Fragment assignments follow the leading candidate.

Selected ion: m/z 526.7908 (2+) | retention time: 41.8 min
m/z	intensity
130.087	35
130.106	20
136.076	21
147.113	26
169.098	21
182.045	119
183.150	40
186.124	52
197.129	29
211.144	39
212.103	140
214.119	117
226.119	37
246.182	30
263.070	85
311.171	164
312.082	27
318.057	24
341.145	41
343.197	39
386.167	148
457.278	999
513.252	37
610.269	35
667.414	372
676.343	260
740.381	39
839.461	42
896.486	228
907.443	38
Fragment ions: y1 147.113; y2 246.182; y4 457.278; y6 667.414; y8 839.461; y9 896.486; b2 214.119; b4 386.167; y1-17 130.087; y3-17 343.197; a2 186.124; int PI-28 183.150; int PI 211.144; int PN 212.103; int PNV 311.171
First choice: [Carbamidomethyl]-VGGDPIPNVK
Confidence: 75%
Measured neutral mass: 1051.567 Da

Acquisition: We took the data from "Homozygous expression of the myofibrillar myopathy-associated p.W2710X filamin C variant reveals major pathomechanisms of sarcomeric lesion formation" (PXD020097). Organism(s): Mus musculus. Sample conditions: material: soleus muscle fiber sarcoplasm, laser-microdissected; extract: tryptic digest. The proteins had been digested by trypsin. MS/MS acquired on Q Exactive.